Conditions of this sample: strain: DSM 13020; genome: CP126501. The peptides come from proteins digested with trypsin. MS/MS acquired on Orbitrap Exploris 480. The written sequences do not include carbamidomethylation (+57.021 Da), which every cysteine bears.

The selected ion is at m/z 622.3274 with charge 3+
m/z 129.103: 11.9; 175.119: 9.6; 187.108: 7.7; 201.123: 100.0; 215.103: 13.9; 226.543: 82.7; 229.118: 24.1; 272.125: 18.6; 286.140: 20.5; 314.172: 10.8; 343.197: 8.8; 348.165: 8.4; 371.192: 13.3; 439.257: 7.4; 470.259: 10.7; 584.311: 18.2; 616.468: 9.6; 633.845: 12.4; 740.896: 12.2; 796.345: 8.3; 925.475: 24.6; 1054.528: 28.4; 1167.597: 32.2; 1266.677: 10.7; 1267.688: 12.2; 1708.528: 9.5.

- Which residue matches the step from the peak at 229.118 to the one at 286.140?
  Here the gap is 57.022, a match for glycine (G) with its residue mass of 57.021.

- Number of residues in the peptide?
  Its length is 17 residues.

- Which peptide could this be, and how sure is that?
  DLGVDVVIESTGKFTER (0.99)

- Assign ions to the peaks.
  175.119 [y1], 925.475 [y8], 1054.528 [y9], 1167.597 [y10], 584.311 [y10++], 1266.677 [y11], 633.845 [y11++], 740.896 [y13++], 229.118 [b2], 286.140 [b3], 201.123 [a2], 187.108 [internal VD-CO], 215.103 [internal VD], 272.125 [internal GVD], 314.172 [internal VDV], 371.192 [internal GVDV], 1267.688 [y11 isotope]

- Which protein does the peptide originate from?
  Glyceraldehyde-3-phosphate dehydrogenase (SAMN02745226_01588, A0A1M7T5U4), residues 86 to 102.

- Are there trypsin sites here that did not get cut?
  Missed cleavages: 1; C-terminal to K13.

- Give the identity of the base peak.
  The ion observed at m/z 201.123 is a2. It represents the first 2 residues (DL), charge 1+, minus CO.